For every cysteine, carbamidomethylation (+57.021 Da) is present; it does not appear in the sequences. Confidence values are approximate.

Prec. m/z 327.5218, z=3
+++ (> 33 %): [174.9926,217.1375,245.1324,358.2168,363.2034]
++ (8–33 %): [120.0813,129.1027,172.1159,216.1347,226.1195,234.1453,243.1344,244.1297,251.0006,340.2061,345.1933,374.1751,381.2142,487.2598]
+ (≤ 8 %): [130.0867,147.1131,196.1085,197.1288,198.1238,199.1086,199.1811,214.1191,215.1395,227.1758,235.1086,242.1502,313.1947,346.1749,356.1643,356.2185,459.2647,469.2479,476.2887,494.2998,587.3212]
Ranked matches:
- MILELFSK, high, 99%
Molecular formula: C46H77N9O12S
Calculated mass: 979.5412 Da
Precursor mass error: +2.4 ppm
Intensity explained: 70%
Protein: Glutathione S-transferase omega-1 (GSTO1, P78417)
Measured neutral mass: 979.544 Da
Peak assignments: y3-H2O at 363.2034 | a2 at 217.1375 | b2 at 245.1324 | b3 at 358.2168 | immonium F at 120.0813 | internal-LE at 243.1344 | y2-H2O at 216.1347 | b4 at 487.2598 | y1-H2O at 129.1027 | y3 at 381.2142 | y2 at 234.1453 | b3-H2O at 340.2061 | y4-H2O at 476.2887 | a4 at 459.2647 | internal-ILE at 356.2185 | internal-IL-CO at 199.1811 | internal-IL at 227.1758 | internal-FS at 235.1086 | b4-H2O at 469.2479 | y4 at 494.2998 | internal-LE-CO at 215.1395 | y1 at 147.1131 | y1-NH3 at 130.0867

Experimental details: organism=Homo sapiens. The protease here was trypsin. Frag. method: HCD.